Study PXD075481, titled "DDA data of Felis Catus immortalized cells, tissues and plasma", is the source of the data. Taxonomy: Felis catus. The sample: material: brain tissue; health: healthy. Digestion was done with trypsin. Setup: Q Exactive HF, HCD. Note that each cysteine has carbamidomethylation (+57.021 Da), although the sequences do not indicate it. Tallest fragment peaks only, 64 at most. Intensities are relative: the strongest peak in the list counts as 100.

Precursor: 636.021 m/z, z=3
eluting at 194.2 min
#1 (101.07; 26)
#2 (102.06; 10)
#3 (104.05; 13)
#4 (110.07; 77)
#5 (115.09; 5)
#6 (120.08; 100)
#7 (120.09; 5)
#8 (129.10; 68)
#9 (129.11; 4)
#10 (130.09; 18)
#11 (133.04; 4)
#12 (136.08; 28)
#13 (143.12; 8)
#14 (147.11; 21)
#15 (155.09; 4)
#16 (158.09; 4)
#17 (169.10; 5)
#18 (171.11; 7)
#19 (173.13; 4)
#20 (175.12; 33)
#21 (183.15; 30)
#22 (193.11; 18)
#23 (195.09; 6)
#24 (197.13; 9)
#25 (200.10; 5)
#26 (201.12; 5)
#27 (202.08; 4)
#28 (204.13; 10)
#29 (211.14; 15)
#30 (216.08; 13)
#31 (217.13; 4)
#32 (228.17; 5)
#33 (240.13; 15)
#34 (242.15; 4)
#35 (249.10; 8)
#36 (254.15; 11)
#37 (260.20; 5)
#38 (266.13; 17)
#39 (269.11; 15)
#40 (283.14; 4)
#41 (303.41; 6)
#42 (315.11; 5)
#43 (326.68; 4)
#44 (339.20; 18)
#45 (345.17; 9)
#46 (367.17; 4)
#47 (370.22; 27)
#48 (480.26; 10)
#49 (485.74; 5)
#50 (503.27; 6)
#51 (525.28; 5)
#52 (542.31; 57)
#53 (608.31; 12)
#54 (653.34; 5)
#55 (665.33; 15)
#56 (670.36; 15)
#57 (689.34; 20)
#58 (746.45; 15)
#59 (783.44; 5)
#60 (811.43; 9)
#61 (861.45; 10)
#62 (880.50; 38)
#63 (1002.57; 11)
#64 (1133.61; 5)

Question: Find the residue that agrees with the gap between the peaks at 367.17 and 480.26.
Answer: Difference 113.09, in line with leucine or isoleucine (L/I) (residue mass 113.08).

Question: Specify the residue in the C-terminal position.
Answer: R = arginine.

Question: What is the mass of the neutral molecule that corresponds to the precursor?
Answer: Multiplying (m/z − 1.00728) by 3 gives a neutral mass of 1905.041 Da.

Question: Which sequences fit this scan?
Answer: HQTLQGLTFPLQPAAQR
Confidence: high, 99%

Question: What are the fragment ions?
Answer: y1 +R = 175.12, y5 = 542.31, y6 +Q = 670.36, y7 +L = 783.44, y8 +P = 880.50, b2 +HQ = 266.13, b3 +T = 367.17, b4 +L = 480.26, b5 +Q = 608.31, b6 +G = 665.33, y1-NH3 = 158.09, y5-NH3 = 525.28, y6-NH3 = 653.34, b2-NH3 = 249.10, b8-H2O = 861.45, int. GL-CO = 143.12, int. PA = 169.10, int. GL = 171.11, int. PL-CO = 183.15, int. AQ = 200.10, int. PL = 211.14, int. PAA = 240.13, int. LQ = 242.15, int. PLQ = 339.20, Q immonium = 101.07, H immonium = 110.07, F immonium = 120.08, R immonium = 129.11

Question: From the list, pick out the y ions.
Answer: y1, y5, y6, y7 and y8.